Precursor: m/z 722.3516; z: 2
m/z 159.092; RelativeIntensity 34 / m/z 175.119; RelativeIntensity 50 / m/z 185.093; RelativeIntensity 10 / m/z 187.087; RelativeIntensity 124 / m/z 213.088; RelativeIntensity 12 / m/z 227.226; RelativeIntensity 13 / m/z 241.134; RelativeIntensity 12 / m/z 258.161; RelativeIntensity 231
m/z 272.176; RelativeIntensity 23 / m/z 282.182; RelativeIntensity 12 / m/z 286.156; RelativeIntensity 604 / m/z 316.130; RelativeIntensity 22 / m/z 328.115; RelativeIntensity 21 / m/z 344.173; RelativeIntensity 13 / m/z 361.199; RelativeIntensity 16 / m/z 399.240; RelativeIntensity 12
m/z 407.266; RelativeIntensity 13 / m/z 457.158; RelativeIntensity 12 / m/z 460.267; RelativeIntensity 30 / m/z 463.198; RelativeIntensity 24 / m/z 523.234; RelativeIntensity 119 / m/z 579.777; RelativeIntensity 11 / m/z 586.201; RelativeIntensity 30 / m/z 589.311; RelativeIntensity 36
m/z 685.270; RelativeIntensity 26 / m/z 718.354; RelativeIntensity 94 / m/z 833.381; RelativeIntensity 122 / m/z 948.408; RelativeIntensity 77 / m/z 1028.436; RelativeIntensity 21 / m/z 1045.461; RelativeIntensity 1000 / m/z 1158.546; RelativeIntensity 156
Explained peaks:
175.119 y1
361.199 y2
460.267 y3
589.311 y4
718.354 y5
833.381 y6
948.408 y7
1045.461 y8
523.234 y8(2+)
1158.546 y9
579.777 y9(2+)
286.156 b2
399.240 b3
344.173 y2-NH3
1028.436 y8-NH3
258.161 a2
185.093 internal PD-CO
213.088 internal PD
328.115 internal PDD
457.158 internal PDDE
586.201 internal PDDEE
685.270 internal PDDEEV
159.092 Imm-W
Potential peptides:
* VWIPDDEEVWR	99%
Elemental formula: C67H94N16O20; Calculated monoisotopic mass: 1442.6830 Da; Explained intensity: 92%; Taxon: Danio rerio

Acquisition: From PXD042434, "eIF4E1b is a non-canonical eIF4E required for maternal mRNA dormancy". This sample is of Danio rerio origin. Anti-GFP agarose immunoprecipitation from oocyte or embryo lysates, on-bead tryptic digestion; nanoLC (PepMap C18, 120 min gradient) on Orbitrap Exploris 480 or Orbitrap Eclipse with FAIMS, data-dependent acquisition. Digestion of the proteins employed trypsin. The fragments were produced by HCD.